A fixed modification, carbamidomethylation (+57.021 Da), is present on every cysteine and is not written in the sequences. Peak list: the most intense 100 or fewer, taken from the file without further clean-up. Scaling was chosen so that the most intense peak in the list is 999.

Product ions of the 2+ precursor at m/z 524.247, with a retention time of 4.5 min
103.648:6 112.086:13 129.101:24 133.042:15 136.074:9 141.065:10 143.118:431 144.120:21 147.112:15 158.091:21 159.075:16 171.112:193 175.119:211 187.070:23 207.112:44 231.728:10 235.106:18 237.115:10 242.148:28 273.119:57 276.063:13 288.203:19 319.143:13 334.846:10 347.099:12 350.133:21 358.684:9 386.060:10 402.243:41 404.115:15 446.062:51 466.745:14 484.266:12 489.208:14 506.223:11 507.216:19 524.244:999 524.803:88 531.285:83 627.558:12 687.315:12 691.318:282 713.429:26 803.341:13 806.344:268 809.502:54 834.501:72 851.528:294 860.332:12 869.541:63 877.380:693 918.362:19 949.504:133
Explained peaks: 524.24 -> precursor++ | 877.38 -> y7+ | 143.12 -> a2+ | 691.32 -> y5+ | 806.34 -> y6+ | 175.12 -> y1+ | 171.11 -> b2+ | 531.29 -> y4+ | 402.24 -> y3+ | 242.15 -> b3+ | 187.07 -> int(AD) | 158.09 -> y1-NH3+ | 144.12 -> a2+ iso1 | 288.20 -> y2+ | 159.08 -> int(AD-CO) | 133.04 -> Imm-C(cam) | 112.09 -> Imm-R-NH3 | 276.06 -> int(DC) | 347.10 -> int(ADC)
Potential peptides:
1) AVADCENIR - 0.99
Modifications: only the fixed ones; Elemental formula: C41H70N14O16S; Monoisotopic mass: 1046.4815 Da; Intensity explained: 74%; Backbone bonds with an ion: 7 of 8; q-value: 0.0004; Neutral mass: 1046.479 Da

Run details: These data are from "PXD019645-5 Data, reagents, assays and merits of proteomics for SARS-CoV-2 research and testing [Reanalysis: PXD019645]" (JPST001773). The proteins were cleaved with trypsin. What were the spectra measured on? Orbitrap Fusion Lumos.